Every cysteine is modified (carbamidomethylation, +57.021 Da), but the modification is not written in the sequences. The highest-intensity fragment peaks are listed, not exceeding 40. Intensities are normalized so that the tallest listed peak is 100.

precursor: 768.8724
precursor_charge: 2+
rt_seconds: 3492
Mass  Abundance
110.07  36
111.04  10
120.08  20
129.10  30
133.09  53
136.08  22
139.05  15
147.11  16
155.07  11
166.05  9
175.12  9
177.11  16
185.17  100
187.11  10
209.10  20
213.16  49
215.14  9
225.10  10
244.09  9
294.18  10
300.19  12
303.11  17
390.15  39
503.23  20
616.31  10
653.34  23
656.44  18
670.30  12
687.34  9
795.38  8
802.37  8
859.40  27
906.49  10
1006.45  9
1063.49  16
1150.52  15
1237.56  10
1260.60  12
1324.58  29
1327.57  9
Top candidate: LVSSSGFGDALISHM[Oxidation]
Certainty: 99%
Elemental formula: C66H105N17O23S; Cleavages seen: 12 of 14; Order not fixed by the main ion series: L1-V2, G6-F7
Peak annotations: 166.05 = y1; 303.11 = y2; 390.15 = y3; 503.23 = y4; 616.31 = y5; 687.34 = y6; 802.37 = y7; 859.40 = y8; 1063.49 = y10; 1150.52 = y11; 1237.56 = y12; 1324.58 = y13; 213.16 = b2; 300.19 = b3; 185.17 = a2; 187.11 = int. VS; 225.10 = int. SH; 244.09 = int. GDA; 110.07 = Imm-H; 120.08 = Imm-F

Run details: The protease used was trypsin. MS2 spectra: HCD, acquired on Q Exactive.